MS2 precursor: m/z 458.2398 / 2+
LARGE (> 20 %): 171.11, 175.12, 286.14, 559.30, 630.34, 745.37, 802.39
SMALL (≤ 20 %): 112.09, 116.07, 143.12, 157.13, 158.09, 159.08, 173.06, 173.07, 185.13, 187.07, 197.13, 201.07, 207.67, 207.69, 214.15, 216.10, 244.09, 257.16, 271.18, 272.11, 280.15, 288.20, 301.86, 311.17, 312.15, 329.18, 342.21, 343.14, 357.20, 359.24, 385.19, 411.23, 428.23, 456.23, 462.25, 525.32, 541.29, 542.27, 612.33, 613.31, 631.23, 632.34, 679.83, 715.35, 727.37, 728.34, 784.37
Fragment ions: 559.30 y5 | 630.34 y6 | 286.14 b3 | 802.39 y8 | 745.37 y7 | 171.11 b2 | 175.12 y1 | 280.15 y5++ | 143.12 a2 | 462.25 y4 | 272.11 int. APC | 542.27 y5-NH3 | 359.24 y3 | 244.09 int. GDA | 784.37 y8-H2O | 385.19 int. PCAI | 159.08 int. DA-CO | 342.21 y3-NH3 | 201.07 int. PC | 157.13 int. AI-CO | 271.18 y2-NH3 | 613.31 y6-NH3 | 185.13 int. AI | 288.20 y2 | 187.07 int. DA | 158.09 y1-NH3 | 343.14 int. APCA | 173.06 int. GD | 728.34 y7-NH3 | 112.09 immonium R-NH3 | 173.07 int. PC-CO
Candidate: LGDAPCAIR
Confidence: 0.99
PTMs: none; Chemical formula: C38H66N12O12S; Calculated mass: 914.4644 Da; Precursor error: +0.7 ppm; Residues the ladder does not order: none

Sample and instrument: Cleavage enzyme: trypsin. Recorded with HCD fragmentation (instrument: Q Exactive).